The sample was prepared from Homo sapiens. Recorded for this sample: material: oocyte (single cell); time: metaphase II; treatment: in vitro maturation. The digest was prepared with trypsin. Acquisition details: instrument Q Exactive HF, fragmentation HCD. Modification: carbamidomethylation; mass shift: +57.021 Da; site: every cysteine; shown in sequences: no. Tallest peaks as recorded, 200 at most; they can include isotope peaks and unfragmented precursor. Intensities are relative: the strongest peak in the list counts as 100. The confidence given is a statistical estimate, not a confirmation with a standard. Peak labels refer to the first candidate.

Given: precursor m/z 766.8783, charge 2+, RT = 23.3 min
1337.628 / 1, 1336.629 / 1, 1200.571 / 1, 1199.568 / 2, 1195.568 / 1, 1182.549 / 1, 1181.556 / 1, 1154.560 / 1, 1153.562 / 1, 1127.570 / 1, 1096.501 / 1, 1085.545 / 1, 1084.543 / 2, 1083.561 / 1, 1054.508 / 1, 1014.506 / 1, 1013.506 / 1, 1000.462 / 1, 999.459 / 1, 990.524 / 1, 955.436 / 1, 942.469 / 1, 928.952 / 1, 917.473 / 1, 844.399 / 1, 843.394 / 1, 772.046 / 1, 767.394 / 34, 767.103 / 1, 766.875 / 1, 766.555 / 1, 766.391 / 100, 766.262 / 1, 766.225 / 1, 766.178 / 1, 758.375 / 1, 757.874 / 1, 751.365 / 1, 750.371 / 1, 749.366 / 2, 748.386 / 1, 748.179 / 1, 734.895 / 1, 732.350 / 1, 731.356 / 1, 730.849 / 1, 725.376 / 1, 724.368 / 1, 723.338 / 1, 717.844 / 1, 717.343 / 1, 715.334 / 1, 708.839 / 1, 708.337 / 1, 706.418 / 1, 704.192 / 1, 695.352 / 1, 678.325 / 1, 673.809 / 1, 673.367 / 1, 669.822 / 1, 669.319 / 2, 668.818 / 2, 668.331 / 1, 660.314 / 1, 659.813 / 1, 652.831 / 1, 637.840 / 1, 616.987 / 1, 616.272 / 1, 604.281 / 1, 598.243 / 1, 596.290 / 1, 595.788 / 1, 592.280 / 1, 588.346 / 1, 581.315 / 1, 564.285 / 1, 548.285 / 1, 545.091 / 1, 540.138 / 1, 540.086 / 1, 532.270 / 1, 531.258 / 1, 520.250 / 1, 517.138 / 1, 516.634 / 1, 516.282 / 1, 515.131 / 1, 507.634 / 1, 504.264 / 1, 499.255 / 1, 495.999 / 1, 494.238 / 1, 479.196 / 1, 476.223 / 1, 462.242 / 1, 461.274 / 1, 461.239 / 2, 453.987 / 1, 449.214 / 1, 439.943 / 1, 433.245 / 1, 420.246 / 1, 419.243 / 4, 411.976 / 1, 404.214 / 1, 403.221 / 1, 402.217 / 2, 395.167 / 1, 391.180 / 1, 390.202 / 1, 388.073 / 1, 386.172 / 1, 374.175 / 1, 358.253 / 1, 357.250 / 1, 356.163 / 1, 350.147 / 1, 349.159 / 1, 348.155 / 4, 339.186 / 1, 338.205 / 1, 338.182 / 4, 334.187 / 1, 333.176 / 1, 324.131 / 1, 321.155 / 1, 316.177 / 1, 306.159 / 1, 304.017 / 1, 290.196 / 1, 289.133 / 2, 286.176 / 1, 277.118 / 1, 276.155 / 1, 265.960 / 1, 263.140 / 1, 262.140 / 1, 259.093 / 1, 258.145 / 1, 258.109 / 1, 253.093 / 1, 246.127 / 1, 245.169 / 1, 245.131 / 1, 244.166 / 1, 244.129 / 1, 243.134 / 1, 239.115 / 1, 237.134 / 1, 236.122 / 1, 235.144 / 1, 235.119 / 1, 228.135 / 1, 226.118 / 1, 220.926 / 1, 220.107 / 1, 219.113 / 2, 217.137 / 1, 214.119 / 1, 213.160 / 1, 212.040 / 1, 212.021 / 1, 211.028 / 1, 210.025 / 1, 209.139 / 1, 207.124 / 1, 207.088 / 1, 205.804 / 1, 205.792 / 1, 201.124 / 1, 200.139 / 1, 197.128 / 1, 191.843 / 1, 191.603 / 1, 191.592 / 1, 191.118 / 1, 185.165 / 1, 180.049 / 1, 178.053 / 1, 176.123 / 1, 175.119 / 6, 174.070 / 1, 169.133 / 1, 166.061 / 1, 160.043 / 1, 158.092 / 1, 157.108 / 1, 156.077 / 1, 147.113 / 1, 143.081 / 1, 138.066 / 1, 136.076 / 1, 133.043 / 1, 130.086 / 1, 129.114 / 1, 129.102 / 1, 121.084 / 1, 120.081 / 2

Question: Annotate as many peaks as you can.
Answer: y1 = 175.119 | y2 = 338.182 | y4 = 616.272 | y6 = 843.394 | y7 = 942.469 | y8 = 1013.506 | y9 = 1084.543 | y10 = 1199.568 | y11 = 1336.629 | y11^2 = 668.818 | y12^2 = 717.343 | b2 = 197.128 | b3 = 334.187 | b4 = 449.214 | b5 = 520.250 | b11 = 1195.568 | y1-H2O = 157.108 | y1-NH3 = 158.092 | y2-NH3 = 321.155 | y10-H2O = 1181.556 | y10-NH3 = 1182.549 | y11-H2O^2 = 659.813 | y12-H2O^2 = 708.337 | b3-H2O = 316.177 | a2 = 169.133 | precursor-H2O^2 = 757.874 | precursor^2 = 766.875 | internal N(+0.98)AA = 258.109 | internal HN(+0.98)A = 324.131 | internal PHN(+0.98) = 350.147 | internal HN(+0.98)AA = 395.167 | Imm-R = 129.114 | Imm-Y = 136.076 | y1 M+1 = 176.123 | y2 M+1 = 339.186 | y11-H2O^2 M+1 = 660.314 | y11^2 M+1 = 669.319 | y11^2 M+2 = 669.822 | y12-H2O^2 M+1 = 708.839 | y12^2 M+1 = 717.844 | precursor-H2O^2 M+1 = 758.375 | y6 M+1 = 844.399 | y8 M+1 = 1014.506 | y9 M+1 = 1085.545 | y10 M+1 = 1200.571 | y11 M+1 = 1337.628

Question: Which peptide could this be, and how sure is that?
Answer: VPHN(+0.98)AAVQVYDYR
Est. probability: 99%

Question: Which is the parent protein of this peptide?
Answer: Major vault protein (MVP, Q14764), residues 462 to 474.

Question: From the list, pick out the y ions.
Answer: y1, y2, y4, y6, y7, y8, y9, y10, y11 and y12.

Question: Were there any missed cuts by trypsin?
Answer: None present.